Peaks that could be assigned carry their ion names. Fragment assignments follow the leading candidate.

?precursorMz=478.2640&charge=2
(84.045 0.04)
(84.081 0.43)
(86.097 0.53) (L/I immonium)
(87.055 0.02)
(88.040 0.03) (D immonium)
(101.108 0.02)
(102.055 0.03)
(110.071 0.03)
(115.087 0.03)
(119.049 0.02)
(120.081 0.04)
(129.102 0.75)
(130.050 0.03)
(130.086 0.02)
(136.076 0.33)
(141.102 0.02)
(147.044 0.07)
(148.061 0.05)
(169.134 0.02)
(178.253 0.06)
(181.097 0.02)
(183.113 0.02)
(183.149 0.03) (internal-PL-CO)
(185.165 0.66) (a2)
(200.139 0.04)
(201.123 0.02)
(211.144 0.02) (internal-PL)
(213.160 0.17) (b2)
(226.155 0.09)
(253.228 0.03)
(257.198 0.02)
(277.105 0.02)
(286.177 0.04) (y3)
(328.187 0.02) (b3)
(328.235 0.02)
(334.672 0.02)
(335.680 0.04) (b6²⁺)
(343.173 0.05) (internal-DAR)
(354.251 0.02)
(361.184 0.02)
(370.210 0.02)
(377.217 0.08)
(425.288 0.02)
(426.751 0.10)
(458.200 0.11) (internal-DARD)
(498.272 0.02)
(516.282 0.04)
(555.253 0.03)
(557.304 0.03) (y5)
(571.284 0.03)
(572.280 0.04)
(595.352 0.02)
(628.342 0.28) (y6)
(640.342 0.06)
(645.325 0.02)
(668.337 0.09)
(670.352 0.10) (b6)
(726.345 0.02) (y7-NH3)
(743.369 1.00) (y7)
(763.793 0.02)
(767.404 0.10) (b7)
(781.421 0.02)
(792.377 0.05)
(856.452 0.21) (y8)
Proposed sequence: VLDARDPLG [firm]
Modifications: none; Theoretical neutral mass: 954.5134 Da; Error: +0.0 ppm; Intensity explained: 54%; Bond coverage: 6 of 8; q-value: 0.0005

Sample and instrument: Sample from Homo sapiens. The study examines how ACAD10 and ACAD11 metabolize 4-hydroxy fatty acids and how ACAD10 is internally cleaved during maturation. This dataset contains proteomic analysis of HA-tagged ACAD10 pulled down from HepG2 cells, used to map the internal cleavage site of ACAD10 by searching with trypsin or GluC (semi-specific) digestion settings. Experimental condition: material: cell lysate affinity pull-down; extract: anti-HA pull-down. enzyme=Glu-C. Fragmentation by HCD; spectra measured on Orbitrap Fusion Lumos.